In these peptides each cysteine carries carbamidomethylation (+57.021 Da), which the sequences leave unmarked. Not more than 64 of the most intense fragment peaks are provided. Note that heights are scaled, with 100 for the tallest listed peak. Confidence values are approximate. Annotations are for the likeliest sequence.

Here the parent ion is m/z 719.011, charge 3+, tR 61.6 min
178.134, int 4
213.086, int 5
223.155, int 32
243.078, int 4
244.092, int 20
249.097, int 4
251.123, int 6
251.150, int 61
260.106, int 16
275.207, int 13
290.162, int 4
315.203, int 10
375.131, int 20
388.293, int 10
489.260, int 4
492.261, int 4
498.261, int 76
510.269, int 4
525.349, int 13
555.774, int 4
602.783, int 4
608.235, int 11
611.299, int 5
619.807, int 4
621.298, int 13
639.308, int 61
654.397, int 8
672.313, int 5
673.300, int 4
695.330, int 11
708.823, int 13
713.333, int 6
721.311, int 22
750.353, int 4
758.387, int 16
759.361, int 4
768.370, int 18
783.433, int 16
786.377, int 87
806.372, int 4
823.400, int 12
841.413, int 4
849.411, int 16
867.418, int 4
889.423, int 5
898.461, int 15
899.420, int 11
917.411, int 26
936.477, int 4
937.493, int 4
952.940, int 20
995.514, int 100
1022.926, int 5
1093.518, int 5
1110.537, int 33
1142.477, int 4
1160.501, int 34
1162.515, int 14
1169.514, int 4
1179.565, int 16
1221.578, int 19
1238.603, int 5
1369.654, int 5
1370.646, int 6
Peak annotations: 275.207 = y2 +KK; 388.293 = y3 +L; 525.349 = y4 +H; 654.397 = y5 +E; 783.433 = y6 +E; 898.461 = y7 +D; 995.514 = y8 +P; 498.261 = y8^2; 1110.537 = y9 +D; 555.774 = y9^2; 1238.603 = y10 +Q; 619.807 = y10^2; 1369.654 = y11 +M; 952.940 = y16^2; 251.150 = b2 +HL; 510.269 = b5 +TGT; 639.308 = b6 +E; 786.377 = b7 +F; 917.411 = b8 +M; 1160.501 = b10 +QD; 489.260 = y8-H2O^2; 1093.518 = y9-NH3; 1221.578 = y10-NH3; 750.353 = y12-NH3^2; 492.261 = b5-H2O; 621.298 = b6-H2O; 768.370 = b7-H2O; 223.155 = a2; 758.387 = a7; 889.423 = a8; 713.333 = precursor-NH3^3; 213.086 = int. DP; 244.092 = int. QD; 260.106 = int. MQ; 375.131 = int. MQD; 721.311 = int. PDEEHL; 1370.646 = y11 M+1
Suggested sequence: HLTGTEFMQDPDEEHLKK 99%
Modifications: none; Chemical formula: C93H143N25O32S; Calculated monoisotopic mass: 2154.0052 Da; Share of listed intensity explained: 81%; Protein match: PDZ and LIM domain protein 7 (PDLIM7, Q9NR12); Measured neutral mass: 2154.011 Da

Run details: This sample is of Homo sapiens origin. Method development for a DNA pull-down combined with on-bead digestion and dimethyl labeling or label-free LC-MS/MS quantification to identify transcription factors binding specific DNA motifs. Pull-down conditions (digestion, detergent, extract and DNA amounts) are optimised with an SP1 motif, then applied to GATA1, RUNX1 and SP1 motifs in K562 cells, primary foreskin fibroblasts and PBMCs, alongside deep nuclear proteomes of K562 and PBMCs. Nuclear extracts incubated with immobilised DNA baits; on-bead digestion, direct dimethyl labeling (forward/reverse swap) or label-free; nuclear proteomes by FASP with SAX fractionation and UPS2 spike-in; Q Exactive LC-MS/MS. Sample details: material: peripheral blood mononuclear cell nuclear extract; treatment: none (nuclear proteome); extract: nuclear extract, FASP digest; method: label-free, SAX fractionation; fraction: SAX pH 5. How were the ions fragmented? By HCD.